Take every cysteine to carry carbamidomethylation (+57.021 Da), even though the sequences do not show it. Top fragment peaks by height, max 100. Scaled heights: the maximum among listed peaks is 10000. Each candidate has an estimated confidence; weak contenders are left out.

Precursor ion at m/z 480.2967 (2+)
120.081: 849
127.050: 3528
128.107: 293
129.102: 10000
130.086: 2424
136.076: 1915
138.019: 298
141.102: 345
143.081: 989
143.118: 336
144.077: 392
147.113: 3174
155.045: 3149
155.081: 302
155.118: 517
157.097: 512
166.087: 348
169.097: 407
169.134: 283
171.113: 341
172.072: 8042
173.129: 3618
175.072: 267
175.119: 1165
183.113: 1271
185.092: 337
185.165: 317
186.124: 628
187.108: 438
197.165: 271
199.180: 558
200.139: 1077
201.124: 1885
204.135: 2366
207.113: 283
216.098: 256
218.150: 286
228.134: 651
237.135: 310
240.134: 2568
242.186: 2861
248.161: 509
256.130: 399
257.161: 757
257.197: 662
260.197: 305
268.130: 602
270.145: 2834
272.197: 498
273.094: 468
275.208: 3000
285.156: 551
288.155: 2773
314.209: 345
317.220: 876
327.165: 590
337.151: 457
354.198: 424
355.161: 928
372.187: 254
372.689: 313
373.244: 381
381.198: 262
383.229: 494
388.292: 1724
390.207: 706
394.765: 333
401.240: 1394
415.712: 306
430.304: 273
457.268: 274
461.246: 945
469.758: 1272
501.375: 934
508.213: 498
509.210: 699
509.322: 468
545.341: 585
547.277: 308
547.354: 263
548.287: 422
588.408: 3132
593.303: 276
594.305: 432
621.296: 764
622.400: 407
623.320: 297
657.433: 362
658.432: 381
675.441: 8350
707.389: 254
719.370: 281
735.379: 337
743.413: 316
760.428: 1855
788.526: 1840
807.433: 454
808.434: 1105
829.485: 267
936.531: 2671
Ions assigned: 147.113 [y_1 +K], 275.208 [y_2 +K], 388.292 [y_3 +L], 501.375 [y_4 +I], 588.408 [y_5 +S], 675.441 [y_6 +S], 788.526 [y_7 +L], 394.765 [y_7 2+], 172.072 [b_2 +GN], 285.156 [b_3 +L], 372.187 [b_4 +S], 129.102 [y_1-H2O], 130.086 [y_1-NH3], 257.197 [y_2-H2O], 657.433 [y_6-H2O], 155.045 [b_2-NH3], 268.130 [b_3-NH3], 355.161 [b_4-NH3], 144.077 [a_2], 257.161 [a_3], 270.145 [LSS-H2O internal], 288.155 [LSS internal], 314.209 [SIL internal], 401.240 [LSSI internal]
Leading candidate: GNLSSILKK, 0.99
Modifications: none | Calculated monoisotopic mass: 958.5811 Da | Bonds covered: 7 of 8 | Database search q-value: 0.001 | Observed mass: 958.579 Da

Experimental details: The sample was digested using trypsin. The measurements used Q Exactive as the mass spectrometer and HCD for fragmentation.